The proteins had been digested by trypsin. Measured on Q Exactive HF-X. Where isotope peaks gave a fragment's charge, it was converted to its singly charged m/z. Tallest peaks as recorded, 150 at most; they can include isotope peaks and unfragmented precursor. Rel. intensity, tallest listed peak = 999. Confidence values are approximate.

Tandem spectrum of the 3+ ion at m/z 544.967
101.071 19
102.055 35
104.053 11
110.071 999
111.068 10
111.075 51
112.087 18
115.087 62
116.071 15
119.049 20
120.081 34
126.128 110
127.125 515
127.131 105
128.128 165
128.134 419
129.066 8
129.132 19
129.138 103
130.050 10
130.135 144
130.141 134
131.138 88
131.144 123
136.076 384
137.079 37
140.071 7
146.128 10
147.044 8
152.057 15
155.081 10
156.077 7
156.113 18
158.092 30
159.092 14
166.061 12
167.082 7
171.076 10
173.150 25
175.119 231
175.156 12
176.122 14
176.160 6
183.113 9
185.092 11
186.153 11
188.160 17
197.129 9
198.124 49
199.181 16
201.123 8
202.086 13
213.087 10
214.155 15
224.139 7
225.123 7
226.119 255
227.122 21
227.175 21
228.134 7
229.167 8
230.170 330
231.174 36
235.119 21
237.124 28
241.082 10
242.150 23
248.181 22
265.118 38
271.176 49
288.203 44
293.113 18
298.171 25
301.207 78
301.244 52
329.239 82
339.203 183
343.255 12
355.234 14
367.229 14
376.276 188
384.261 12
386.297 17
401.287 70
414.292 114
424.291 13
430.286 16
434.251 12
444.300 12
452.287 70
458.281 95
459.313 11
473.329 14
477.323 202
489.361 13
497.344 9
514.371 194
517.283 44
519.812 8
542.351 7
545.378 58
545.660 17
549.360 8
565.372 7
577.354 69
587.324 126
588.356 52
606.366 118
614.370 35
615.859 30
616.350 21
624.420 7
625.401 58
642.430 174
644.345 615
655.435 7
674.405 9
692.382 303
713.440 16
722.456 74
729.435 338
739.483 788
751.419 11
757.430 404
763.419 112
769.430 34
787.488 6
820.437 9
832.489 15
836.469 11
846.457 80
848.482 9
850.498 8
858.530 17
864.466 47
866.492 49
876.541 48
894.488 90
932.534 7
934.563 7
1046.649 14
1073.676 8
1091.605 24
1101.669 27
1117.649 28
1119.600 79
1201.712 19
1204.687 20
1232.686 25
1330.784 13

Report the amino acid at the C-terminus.
Lysine (K).

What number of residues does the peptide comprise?
A total of 10 residues.

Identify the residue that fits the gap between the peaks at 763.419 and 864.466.
The interval measures 101.047 and matches threonine (T), residue mass 101.048.

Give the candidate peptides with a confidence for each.
(+229.16)-ALYDATYETK(+229.16) [0.99]

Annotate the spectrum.
imm(E): 102.055
reporter: 126.128
reporter: 127.125
reporter: 127.131
reporter: 128.128
reporter: 128.134
reporter: 129.132
reporter: 129.138
reporter: 130.135
reporter: 130.141
reporter: 131.138
reporter: 131.144
imm(Y): 136.076
imm(Y)+i: 137.079
tag ion: 230.170
tag ion+i: 231.174
b1: 301.207
y1: 376.276
a2: 386.297
b2: 414.292
y2-H2O: 459.313
y2: 477.323
a3: 549.360
b3: 577.354
y3-H2O: 588.356
y3: 606.366
b4: 692.382
y4-H2O: 751.419
b5: 763.419
y4: 769.430
a6: 836.469
b6-H2O: 846.457
b6: 864.466